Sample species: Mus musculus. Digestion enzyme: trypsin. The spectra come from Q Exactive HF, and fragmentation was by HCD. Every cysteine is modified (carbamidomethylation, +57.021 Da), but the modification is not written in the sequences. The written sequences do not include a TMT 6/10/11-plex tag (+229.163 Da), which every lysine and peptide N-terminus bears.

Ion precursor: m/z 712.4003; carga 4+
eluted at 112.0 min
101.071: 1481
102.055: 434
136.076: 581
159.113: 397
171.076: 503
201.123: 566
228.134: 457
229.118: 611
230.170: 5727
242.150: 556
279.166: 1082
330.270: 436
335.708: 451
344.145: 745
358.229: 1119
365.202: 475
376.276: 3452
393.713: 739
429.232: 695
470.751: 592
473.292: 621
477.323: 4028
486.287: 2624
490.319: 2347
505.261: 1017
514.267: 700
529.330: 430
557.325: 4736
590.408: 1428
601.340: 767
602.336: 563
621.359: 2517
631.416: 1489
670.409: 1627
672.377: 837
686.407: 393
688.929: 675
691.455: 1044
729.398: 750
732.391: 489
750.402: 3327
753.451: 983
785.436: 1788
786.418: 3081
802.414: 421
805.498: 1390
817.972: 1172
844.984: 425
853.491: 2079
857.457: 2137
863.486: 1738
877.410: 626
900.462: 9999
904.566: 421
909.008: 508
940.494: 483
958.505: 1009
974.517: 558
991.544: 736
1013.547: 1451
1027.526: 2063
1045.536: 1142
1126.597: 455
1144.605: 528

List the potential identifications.
#1 QQALDDLQAEEDKVNTLTK, 0.99

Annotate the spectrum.
101.071 immonium Q
102.055 immonium E
201.123 internal LD-CO
229.118 internal LD
230.170 cleaved tag
242.150 internal LQ
344.145 internal LDD
358.229 b1
376.276 y1
473.292 internal DK
477.323 y2
486.287 b2
529.330 a3
557.325 b3
590.408 y3
602.336 internal EDK
631.416 y7++
670.409 b4
686.407 internal DKVN
688.929 y8++
691.455 y4
753.451 y9++
785.436 b5
805.498 y5
817.972 y10++
844.984 y11-NH3++
853.491 y11++
900.462 b6
904.566 y6
909.008 y12-NH3++
1013.547 b7

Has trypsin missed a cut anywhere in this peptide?
Yes; the enzyme missed 1, after K13.

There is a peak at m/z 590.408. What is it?
It is y3 at m/z 590.408: the last 3 residues (LTK), charge 1+.